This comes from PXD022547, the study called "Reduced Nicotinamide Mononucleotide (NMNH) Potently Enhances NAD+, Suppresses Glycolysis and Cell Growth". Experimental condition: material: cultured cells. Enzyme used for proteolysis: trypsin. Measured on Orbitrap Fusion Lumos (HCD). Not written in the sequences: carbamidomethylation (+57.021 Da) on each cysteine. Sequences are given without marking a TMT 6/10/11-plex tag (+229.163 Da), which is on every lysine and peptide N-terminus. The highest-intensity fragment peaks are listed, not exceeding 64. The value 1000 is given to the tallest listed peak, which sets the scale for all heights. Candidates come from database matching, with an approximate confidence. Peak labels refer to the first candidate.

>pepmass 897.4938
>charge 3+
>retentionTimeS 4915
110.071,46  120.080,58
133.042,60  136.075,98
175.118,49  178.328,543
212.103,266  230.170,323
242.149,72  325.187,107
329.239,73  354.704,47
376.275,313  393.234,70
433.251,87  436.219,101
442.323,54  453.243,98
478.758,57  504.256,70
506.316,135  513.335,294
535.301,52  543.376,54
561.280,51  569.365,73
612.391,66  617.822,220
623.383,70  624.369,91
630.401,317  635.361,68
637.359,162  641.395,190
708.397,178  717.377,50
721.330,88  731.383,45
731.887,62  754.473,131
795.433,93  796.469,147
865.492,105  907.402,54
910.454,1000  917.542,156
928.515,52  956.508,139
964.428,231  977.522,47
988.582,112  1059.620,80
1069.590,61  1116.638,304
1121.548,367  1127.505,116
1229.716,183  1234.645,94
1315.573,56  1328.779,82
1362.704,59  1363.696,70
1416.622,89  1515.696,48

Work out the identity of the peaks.
y1 +K 376.275 | y2 +H 513.335 | y3 +Q 641.395 | y4 +I 754.473 | y5 +Y 917.542 | y6 +A 988.582 | y7 +A 1059.620 | y8 +G 1116.638 | y9 +L 1229.716 | y10 +V 1328.779 | b1 +Y 393.234 | b2 +L 506.316 | b3 +M 637.359 | b4 +A 708.397 | b5 +S 795.433 | b6 +D 910.454 | b8 +PN 1121.548 | b9 +L 1234.645 | b10 +Q 1362.704 | y3-H2O 623.383 | y3-NH3 624.369 | int(PN) 212.103 | int(LQ) 242.149 | int(PNL) 325.187 | int(PNLQ) 453.243 | H immonium 110.071 | Y immonium 136.075 | tag ion 230.170 | b10 isotope 1363.696

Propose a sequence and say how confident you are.
YLMASDPNLQVLGAAYIQHK
Reliability: high, 99%

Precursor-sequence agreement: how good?
The error is -2.7 ppm, given a calculated m/z of 897.4962.

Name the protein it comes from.
Plakophilin-3 (PKP3, Q9Y446), residues 327 to 346.

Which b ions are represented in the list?
b1, b2, b3, b4, b5, b6, b8, b9 and b10.

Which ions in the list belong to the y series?
y1, y2, y3, y4, y5, y6, y7, y8, y9 and y10.